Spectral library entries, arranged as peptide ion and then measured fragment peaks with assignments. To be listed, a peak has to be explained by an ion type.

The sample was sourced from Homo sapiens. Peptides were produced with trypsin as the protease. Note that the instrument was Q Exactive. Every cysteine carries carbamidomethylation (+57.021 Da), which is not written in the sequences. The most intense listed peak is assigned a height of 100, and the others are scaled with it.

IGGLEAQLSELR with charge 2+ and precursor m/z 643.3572
(101.071; 51) immonium Q,
(102.054; 38) immonium E,
(175.117; 64) y1,
(228.134; 91) b3,
(341.215; 27) b4,
(504.276; 35) y4,
(617.362; 43) y5,
(745.422; 46) y6,
(816.458; 100) y7,
(945.498; 89) y8,
(1172.630; 74) y11
Probability correct: 99%

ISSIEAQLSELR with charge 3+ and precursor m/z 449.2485
(158.093; 10) y1-NH3,
(173.129; 33) a2,
(201.120; 42) b2,
(215.136; 10) int IE-CO,
(217.081; 7) int SE,
(242.150; 6) int QL,
(243.134; 13) int IE,
(270.147; 33) b3-H2O,
(271.179; 12) y2-NH3,
(288.198; 54) y2,
(312.155; 11) int SIE-H2O,
(314.172; 5) int IEA,
(330.167; 13) int SIE,
(487.251; 5) y4-NH3,
(504.278; 100) y4,
(530.282; 10) b5,
(617.362; 69) y5,
(728.394; 24) y6-NH3,
(745.418; 11) y6,
(816.456; 15) y7,
(927.483; 5) y8-H2O,
(945.493; 14) y8
Probability correct: 99%